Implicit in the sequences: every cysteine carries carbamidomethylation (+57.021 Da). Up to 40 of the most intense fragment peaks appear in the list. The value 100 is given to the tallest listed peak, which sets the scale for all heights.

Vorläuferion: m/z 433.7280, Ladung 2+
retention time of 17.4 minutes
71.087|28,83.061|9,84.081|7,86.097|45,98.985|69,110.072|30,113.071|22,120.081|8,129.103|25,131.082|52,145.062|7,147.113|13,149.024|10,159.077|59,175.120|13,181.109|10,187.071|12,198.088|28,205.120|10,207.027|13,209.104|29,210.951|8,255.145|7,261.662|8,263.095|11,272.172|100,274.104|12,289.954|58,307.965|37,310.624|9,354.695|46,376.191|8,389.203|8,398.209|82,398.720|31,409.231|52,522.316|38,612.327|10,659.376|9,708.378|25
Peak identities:
175.120  y1+ +R
272.172  y2+ +P
409.231  y3+ +H
522.316  y4+ +L
261.662  y4++
708.378  y6+ +GE
354.695  y6++
398.209  y7++ +S
159.077  b2+ +AS
255.145  y2-NH3+
389.203  y7-H2O++
198.088  b3-H2O+
131.082  a2+
145.062  internal SG
187.071  internal GE
274.104  internal SGE
86.097  immonium L/I
110.072  immonium H
Candidates, best first:
1. ASGELHPR (near certain, 99%)
Modified residues: none
Molecular formula: C36H59N13O12
Theoretical neutral mass: 865.4406 Da
Cleavages seen: 6 of 7
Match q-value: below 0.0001
Precursor neutral mass: 865.441 Da
Order not shown by the fragments: G3-E4

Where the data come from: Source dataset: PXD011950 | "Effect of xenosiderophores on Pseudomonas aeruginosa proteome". Taxonomy: Pseudomonas aeruginosa PAO1. Sample conditions: strain: PAO1; material: cell lysate; medium: iron-starvation medium. Cleaved with trypsin. What were the spectra measured on? Q Exactive.